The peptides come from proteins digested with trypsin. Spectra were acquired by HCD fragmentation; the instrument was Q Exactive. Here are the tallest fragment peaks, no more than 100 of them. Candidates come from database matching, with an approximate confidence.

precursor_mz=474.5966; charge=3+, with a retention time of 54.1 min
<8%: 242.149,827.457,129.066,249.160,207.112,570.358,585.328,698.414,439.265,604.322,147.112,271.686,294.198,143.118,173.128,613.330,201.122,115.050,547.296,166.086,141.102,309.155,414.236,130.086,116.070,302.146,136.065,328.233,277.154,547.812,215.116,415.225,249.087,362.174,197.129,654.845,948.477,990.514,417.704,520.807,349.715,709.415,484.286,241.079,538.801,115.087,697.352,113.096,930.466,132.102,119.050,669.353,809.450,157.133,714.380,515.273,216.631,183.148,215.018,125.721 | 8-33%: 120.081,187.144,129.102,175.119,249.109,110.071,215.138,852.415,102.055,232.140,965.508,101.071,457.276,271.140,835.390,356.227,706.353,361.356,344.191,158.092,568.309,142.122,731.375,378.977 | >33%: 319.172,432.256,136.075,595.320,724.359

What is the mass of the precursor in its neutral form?
1420.768 Da, calculated as (m/z − 1.00728) × 3.

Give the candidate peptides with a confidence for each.
- ITK(gg)LQEYLSGR (99%)

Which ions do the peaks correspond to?
319.17 y3, 432.26 y4, 136.08 imm Y, 595.32 y5, 724.36 y6, 187.14 a2, 175.12 y1, 215.14 b2, 852.42 y7, 102.06 imm E, 232.14 y2, 965.51 y8, 101.07 imm Q, 457.28 b3, 835.39 y7-NH3, 356.23 internal K(gg)L, 706.35 y6-H2O, 344.19 internal TK(gg), 158.09 y1-NH3, 242.15 internal LQ, 827.46 b6, 249.16 internal YL-CO, 570.36 b4, 698.41 b5, 439.27 b3-H2O, 604.32 y9(2+), 173.13 internal LS-CO, 613.33 internal K(gg)LQE, 201.12 internal LS, 414.24 b6(2+), 302.15 y3-NH3, 328.23 internal K(gg)L-CO, 277.15 internal YL, 215.12 y2-NH3, 415.23 y4-NH3, 197.13 b2-H2O, 654.85 y10(2+), 948.48 y8-NH3, 990.51 b7, 417.70 y7-H2O(2+), 349.72 b5(2+), 484.29 internal K(gg)LQ, 809.45 b6-H2O, 216.63 y4(2+)

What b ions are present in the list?
b2, b3, b4, b5, b6 and b7.

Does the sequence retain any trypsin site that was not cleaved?
No.